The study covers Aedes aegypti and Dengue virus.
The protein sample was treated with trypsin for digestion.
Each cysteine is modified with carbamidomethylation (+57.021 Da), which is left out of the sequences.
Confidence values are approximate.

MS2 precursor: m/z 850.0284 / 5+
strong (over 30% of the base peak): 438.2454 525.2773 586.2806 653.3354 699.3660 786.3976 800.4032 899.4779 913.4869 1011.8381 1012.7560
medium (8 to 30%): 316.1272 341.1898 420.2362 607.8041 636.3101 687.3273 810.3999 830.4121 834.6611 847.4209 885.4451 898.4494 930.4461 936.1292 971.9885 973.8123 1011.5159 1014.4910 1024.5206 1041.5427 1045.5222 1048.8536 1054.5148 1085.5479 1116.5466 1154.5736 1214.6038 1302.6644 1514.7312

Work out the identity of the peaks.
y(3) +HGK	341.1898
y(4) +P	438.2454
y(5) +S	525.2773
y(6) +Q	653.3354
y(7) +F	800.4032
y(8) +L	913.4869
y(9) +Q	1041.5427
y(11) +NF	1302.6644
y(13) +PD	1514.7312
y(17)^2	971.9885
y(18)^2 +F	1045.5222
y(25)^3	973.8123
y(26)^3 +L	1011.5159
y(27)^3 +E	1054.5148
y(28)^3 +W	1116.5466
b(7)	687.3273
b(8) +V	786.3976
b(9) +I	899.4779
b(11) +WE	1214.6038
b(11)^2	607.8041
y(4)-18	420.2362
y(6)-17	636.3101
y(9)-17	1024.5206
internal-WE	316.1272

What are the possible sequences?
TVGGKEDVIWELLNHAQEHFGKDKPDNFQLFQSPHGK
Certainty: 99%

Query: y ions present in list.
y3, y4, y5, y6, y7, y8, y9, y11, y13, y17, y18, y25, y26, y27 and y28.

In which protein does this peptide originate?
Serotransferrin (TF, Q29443, Bos taurus), residues 278 to 314.